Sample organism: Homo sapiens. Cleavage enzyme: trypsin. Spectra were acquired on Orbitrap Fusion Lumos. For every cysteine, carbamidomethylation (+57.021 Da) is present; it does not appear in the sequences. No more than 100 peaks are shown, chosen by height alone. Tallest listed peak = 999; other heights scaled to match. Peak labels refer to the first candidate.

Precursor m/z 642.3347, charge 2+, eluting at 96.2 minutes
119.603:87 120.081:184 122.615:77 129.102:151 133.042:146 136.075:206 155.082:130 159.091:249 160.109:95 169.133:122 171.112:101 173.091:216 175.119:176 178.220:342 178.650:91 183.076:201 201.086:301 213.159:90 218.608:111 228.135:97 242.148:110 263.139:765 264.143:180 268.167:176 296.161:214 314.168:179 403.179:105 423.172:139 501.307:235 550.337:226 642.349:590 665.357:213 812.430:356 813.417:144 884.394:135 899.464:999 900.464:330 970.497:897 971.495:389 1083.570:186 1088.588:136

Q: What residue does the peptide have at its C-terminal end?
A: Arginine, R.

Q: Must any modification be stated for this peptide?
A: No modification to report.

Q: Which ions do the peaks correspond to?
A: 175.12 -> y1 +R; 550.34 -> y4 +YIV; 665.36 -> y5 +D; 812.43 -> y6 +F; 899.46 -> y7 +S; 970.50 -> y8 +A; 1083.57 -> y9 +L; 201.09 -> b2 +EA; 314.17 -> b3 +L; 183.08 -> b2-H2O; 296.16 -> b3-H2O; 173.09 -> a2; 213.16 -> internal IV; 120.08 -> Imm-F; 136.08 -> Imm-Y; 900.46 -> y7 M+1; 971.50 -> y8 M+1

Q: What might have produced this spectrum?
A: EALASFDYIVR - 99%

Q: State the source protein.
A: Prostaglandin E synthase 2 (PTGES2, Q9H7Z7), residues 256 to 266.

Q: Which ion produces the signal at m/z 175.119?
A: Ion y1 is the peak at m/z 175.119: the last residue (R), charge 1+.

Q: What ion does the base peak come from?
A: The peak at m/z 899.464 is y7: the last 7 residues (SFDYIVR), charge 1+.